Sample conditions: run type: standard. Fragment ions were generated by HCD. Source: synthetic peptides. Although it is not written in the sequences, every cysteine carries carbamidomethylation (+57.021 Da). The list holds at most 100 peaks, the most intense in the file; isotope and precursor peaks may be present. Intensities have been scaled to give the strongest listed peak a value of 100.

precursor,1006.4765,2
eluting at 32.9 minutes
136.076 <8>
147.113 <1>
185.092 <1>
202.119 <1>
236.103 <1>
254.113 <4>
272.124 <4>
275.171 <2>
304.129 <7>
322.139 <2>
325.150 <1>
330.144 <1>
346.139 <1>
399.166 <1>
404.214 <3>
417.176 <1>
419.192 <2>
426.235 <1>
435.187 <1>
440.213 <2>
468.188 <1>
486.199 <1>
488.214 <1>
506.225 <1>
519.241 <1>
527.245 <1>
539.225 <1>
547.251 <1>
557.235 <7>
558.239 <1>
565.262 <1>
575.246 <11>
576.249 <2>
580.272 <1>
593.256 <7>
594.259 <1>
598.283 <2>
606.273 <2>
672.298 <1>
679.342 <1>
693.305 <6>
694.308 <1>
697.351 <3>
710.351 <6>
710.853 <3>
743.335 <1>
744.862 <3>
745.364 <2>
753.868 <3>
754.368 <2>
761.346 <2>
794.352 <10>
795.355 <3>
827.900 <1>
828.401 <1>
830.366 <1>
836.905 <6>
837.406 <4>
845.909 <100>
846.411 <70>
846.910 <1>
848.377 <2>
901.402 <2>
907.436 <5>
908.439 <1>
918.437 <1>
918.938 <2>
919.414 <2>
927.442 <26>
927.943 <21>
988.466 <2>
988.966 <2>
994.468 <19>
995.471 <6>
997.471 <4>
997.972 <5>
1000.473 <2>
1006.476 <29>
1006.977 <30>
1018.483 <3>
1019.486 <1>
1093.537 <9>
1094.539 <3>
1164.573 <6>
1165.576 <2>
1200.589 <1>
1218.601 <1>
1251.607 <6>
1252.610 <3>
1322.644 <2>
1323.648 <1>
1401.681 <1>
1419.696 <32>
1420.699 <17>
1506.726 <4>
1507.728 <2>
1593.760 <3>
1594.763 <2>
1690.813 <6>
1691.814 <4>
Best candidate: ASYPSSPASAVSLTSSDEGAK (99%)
Modified residues: none; Elemental formula: C84H134N22O35; Theoretical neutral mass: 2010.9382 Da; Residues the ladder does not order: A1-S2, G19-A20
Assigned peaks: 845.91 y18 2+, 846.41 y18 2+ isotope, 1419.70 y15, 1006.98 p 2+ isotope, 1006.48 p 2+, 927.44 y19 2+, 927.94 y19 2+ isotope, 994.47 y10, 1420.70 y15 isotope, 575.25 b6-H2O, 794.35 y8, 1093.54 y11, 136.08 Y immonium, 593.26 b6, 304.13 b3-H2O, 836.91 y18-H2O 2+, 1251.61 y13, 1164.57 y12, 995.47 y10 isotope, 1690.81 y18, 693.31 y7, 710.35 y15 2+, 997.97 p-NH3 2+, 907.44 y9, 837.41 y18-H2O 2+ isotope, 1506.73 y16, 254.11 internal-PSS-H2O, 272.12 internal-PSS, 1691.81 y18 isotope, 997.47 p-H2O 2+, 1018.48 b11, 753.87 y16 2+, 1094.54 y11 isotope, 1593.76 y17, 710.85 y15 2+ isotope, 744.86 y16-H2O 2+, 795.36 y8 isotope, 1252.61 y13 isotope, 404.21 y4, 606.27 y6, 275.17 y3, 576.25 b6-H2O isotope, 1507.73 y16 isotope, 761.35 b8, 1165.58 y12 isotope, 440.21 internal-PSSPA, 754.37 y16 2+ isotope, 419.19 b4, 1000.47 b11-H2O, 1594.76 y17 isotope, 919.41 b10, 1322.64 y14, 901.40 b10-H2O, 322.14 b3, 918.94 y19-H2O 2+ isotope, 848.38 b9, 745.36 y16-H2O 2+ isotope, 488.21 b5-H2O, 565.26 a6, 506.23 b5, 519.24 y5, 846.91 y18 2+ 2nd isotope, 830.37 b9-H2O, 918.44 y19-H2O 2+, 743.34 b8-H2O, 694.31 y7 isotope, 426.24 internal-PASAV, 147.11 y1, 185.09 internal-PS, 527.25 internal-PSSPAS, 1019.49 b11 isotope, 594.26 b6 isotope, 908.44 y9 isotope, 1200.59 b13-H2O, 435.19 internal-SYPS, 1401.68 y15-H2O, 1323.65 y14 isotope, 1218.60 b13, 672.30 b7-H2O